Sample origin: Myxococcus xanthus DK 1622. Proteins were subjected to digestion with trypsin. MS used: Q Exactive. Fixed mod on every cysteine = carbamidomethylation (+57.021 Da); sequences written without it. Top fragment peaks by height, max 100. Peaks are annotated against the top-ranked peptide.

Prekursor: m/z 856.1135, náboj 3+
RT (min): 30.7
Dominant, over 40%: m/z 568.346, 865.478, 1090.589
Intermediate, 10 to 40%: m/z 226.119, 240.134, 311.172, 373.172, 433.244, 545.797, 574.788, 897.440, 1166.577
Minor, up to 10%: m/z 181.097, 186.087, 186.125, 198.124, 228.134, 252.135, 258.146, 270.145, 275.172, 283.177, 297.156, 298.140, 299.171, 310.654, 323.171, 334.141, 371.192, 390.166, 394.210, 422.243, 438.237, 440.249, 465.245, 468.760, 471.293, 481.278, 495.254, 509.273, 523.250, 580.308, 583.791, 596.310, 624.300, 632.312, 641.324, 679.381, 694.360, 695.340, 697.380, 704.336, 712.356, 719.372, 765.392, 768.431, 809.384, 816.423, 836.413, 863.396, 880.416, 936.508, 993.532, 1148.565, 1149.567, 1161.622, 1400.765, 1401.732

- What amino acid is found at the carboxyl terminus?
  Lysine, K.

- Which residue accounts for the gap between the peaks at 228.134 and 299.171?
  A difference of 71.037 is observed; it matches alanine (A), residue mass 71.037.

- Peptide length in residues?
  Its length is 27 residues.

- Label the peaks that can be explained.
  568.346 → y5
1090.589 → y11
865.478 → y8
240.134 → int. APA
226.119 → int. APG
545.797 → y11++
433.244 → y8++
311.172 → int. APAA
897.440 → b9
1166.577 → b12
523.250 → int. PGAPAE
880.416 → b9-NH3
641.324 → b6
993.532 → y10
252.135 → int. APT-H2O
228.134 → b2
936.508 → y9
697.380 → y6
298.140 → int. PAE
1149.567 → b12-NH3
624.300 → b6-NH3
695.340 → b7-NH3
1161.622 → y12
509.273 → int. PTAPAA
1400.765 → y15
394.210 → int. PGAPA
297.156 → int. AAPG
809.384 → b8-NH3
270.145 → int. APT
471.293 → y4
323.171 → int. PGAP
679.381 → y6-H2O
299.171 → b3
1148.565 → b12-H2O
438.237 → int. PTAPA
712.356 → b7
258.146 → y2-NH3
694.360 → b7-H2O
768.431 → y7
186.087 → int. NA
275.172 → y2
468.760 → y9++
465.245 → int. PAAAPG

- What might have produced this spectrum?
  LNAENVANAPTAPAAAPGAPAEPPVQK
Match confidence: confident, 99%

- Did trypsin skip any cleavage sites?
  No.